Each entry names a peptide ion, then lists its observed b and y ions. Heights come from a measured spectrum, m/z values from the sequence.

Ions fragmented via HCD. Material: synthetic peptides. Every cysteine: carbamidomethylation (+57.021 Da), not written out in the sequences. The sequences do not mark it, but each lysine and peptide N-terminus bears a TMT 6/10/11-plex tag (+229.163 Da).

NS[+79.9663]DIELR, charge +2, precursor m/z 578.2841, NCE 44
  175.12, 100% y(1)
  288.20, 99% y(2)
  344.21, 21% b(1)
  417.25, 7% y(3)
  530.33, 44% y(4)
  626.24, 11% b(3)
  645.36, 6% y(5)
  739.32, 3% b(4)
  868.37, 3% b(5)

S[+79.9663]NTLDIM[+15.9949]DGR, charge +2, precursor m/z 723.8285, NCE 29
  175.12, 11% y(1)
  232.14, 100% y(2)
  347.17, 6% y(3)
  397.17, 17% b(1)
  494.20, 4% y(4)
  607.29, 35% y(5)
  722.31, 7% y(6)
  725.34, 3% b(4)
  835.40, 2% y(7)
  840.37, 35% b(5)
  936.45, 4% y(8)
  953.45, 7% b(6)
  1050.49, 7% y(9)
  1215.52, 7% b(8)

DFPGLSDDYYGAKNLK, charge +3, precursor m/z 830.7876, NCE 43
  345.20, 100% b(1)
  376.28, 25% y(1)
  480.83, 2% y(4)^2
  489.36, 10% y(2)
  492.27, 29% b(2)
  516.35, 2% y(5)^2
  544.86, 6% y(6)^2
  589.32, 4% b(3)
  603.40, 11% y(3)
  626.39, 3% y(7)^2
  646.34, 15% b(4)
  707.93, 6% y(8)^2
  759.42, 7% b(5)
  765.44, 2% y(9)^2
  846.46, 1% b(6)
  866.47, 1% y(11)^2
  960.66, 2% y(4)
  961.48, 3% b(7)
  1000.05, 3% y(14)^2
  1076.51, 10% b(8)
  1088.72, 4% y(6)
  1239.57, 2% b(9)
  1251.78, 1% y(7)

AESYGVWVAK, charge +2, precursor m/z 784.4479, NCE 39
  301.21, 44% b(1)
  376.28, 82% y(1)
  430.25, 69% b(2)
  447.31, 100% y(2)
  517.28, 47% b(3)
  546.38, 49% y(3)
  634.35, 3% y(9)^2
  680.35, 35% b(4)
  732.46, 66% y(4)
  737.37, 92% b(5)
  831.53, 10% y(5)
  836.44, 98% b(6)
  888.55, 30% y(6)
  1022.51, 47% b(7)
  1051.61, 10% y(7)
  1121.58, 27% b(8)
  1138.65, 14% y(8)
  1192.62, 12% b(9)
  1267.69, 8% y(9)

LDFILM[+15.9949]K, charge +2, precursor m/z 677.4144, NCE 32
  343.25, 36% b(1)
  376.28, 26% y(1)
  458.28, 100% b(2)
  523.31, 15% y(2)
  605.35, 26% b(3)
  636.40, 28% y(3)
  718.43, 35% b(4)
  749.48, 7% y(4)
  831.52, 24% b(5)
  896.55, 26% y(5)
  978.55, 4% b(6)
  1011.57, 13% y(6)

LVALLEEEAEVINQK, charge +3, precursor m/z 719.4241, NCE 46
  343.25, 22% b(1)
  376.28, 30% y(1)
  442.32, 27% b(2)
  504.33, 17% y(2)
  513.36, 63% b(3)
  618.38, 31% y(3)
  626.44, 100% b(4)
  731.46, 16% y(4)
  739.53, 50% b(5)
  830.53, 4% y(5)
  868.57, 35% b(6)
  959.57, 1% y(6)
  997.61, 13% b(7)
  1126.66, 5% b(8)
  1197.69, 1% b(9)

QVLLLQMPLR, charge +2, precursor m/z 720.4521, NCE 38
  175.12, 56% y(1)
  288.20, 2% y(2)
  358.23, 100% b(1)
  385.26, 24% y(3)
  457.30, 53% b(2)
  516.30, 13% y(4)
  570.38, 56% b(3)
  644.35, 13% y(5)
  683.47, 67% b(4)
  757.44, 21% y(6)
  796.55, 37% b(5)
  870.52, 25% y(7)
  924.61, 39% b(6)
  983.61, 36% y(8)
  1055.65, 14% b(7)
  1082.68, 38% y(9)

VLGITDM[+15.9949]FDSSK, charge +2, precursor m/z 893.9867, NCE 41
  329.24, 100% b(1)
  376.28, 32% y(1)
  442.32, 43% b(2)
  463.31, 24% y(2)
  499.34, 71% b(3)
  550.34, 59% y(3)
  612.43, 23% b(4)
  665.37, 13% y(4)
  713.48, 8% b(5)
  812.44, 10% y(5)
  828.50, 26% b(6)

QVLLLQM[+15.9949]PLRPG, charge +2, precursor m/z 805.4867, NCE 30
  173.09, 16% y(2)
  329.19, 9% y(3)
  358.23, 100% b(1)
  457.30, 71% b(2)
  539.33, 38% y(5)
  570.38, 62% b(3)
  683.47, 60% b(4)
  686.37, 11% y(6)
  719.44, 74% b(10)^2
  796.55, 42% b(5)
  814.42, 19% y(7)
  924.61, 44% b(6)
  927.51, 26% y(8)
  1040.59, 25% y(9)
  1071.64, 28% b(7)
  1153.68, 34% y(10)
  1252.74, 32% y(11)

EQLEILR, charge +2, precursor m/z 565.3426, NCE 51
  175.12, 71% y(1)
  288.20, 8% y(2)
  359.21, 47% b(1)
  401.29, 11% y(3)
  487.27, 100% b(2)
  530.33, 3% y(4)
  600.36, 36% b(3)
  643.41, 3% y(5)
  729.40, 29% b(4)
  771.47, 3% y(6)

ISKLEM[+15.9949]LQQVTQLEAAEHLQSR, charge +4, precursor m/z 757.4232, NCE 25
  262.15, 12% y(2)
  320.68, 36% y(5)^2
  343.25, 20% b(1)
  390.21, 16% y(3)
  456.24, 12% y(8)^2
  503.29, 28% y(4)
  515.34, 28% b(5)^2
  520.76, 20% y(9)^2
  577.30, 24% y(10)^2
  588.86, 24% b(6)^2
  640.35, 44% y(5)
  645.40, 36% b(7)^2
  691.85, 24% y(12)^2
  709.43, 52% b(8)^2
  769.40, 40% y(6)
  773.46, 60% b(9)^2
  822.99, 100% b(10)^2
  840.43, 60% y(7)
  842.13, 24% b(18)^3
  873.52, 48% b(11)^2
  879.83, 36% b(19)^3
  911.47, 60% y(8)
  922.51, 24% b(20)^3
  937.54, 36% b(12)^2
  1040.51, 56% y(9)
  1058.61, 48% b(14)^2
  1153.60, 24% y(10)
  1194.17, 24% b(17)^2
  1281.65, 24% y(11)
  1382.70, 24% y(12)

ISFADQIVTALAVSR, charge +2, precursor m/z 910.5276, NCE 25
  175.12, 25% y(1)
  262.15, 8% y(2)
  343.25, 85% b(1)
  361.22, 6% y(3)
  430.29, 39% b(2)
  432.26, 11% y(4)
  545.34, 6% y(5)
  577.35, 28% b(3)
  616.38, 11% y(6)
  648.39, 21% b(4)
  717.43, 22% y(7)
  763.42, 100% b(5)
  816.49, 28% y(8)
  891.48, 26% b(6)

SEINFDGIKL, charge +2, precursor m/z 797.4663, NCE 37
  317.20, 29% b(1)
  446.24, 83% b(2)
  489.36, 49% y(2)
  559.33, 35% b(3)
  602.44, 8% y(3)
  659.47, 100% y(4)
  673.37, 32% b(4)
  731.92, 23% b(9)^2
  774.49, 18% y(5)
  820.44, 14% b(5)
  921.56, 12% y(6)
  935.47, 60% b(6)
  992.49, 18% b(7)
  1035.60, 17% y(7)
  1105.57, 16% b(8)
  1148.69, 8% y(8)
  1277.73, 5% y(9)

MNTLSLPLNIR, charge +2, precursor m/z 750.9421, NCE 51
  175.12, 99% y(1)
  288.20, 19% y(2)
  361.21, 54% b(1)
  402.25, 9% y(3)
  475.25, 66% b(2)
  515.33, 4% y(4)
  576.30, 100% b(3)
  612.38, 20% y(5)
  689.39, 47% b(4)
  725.47, 5% y(6)
  776.42, 60% b(5)
  812.50, 7% y(7)
  889.50, 9% b(6)
  925.58, 3% y(8)
  986.55, 2% b(7)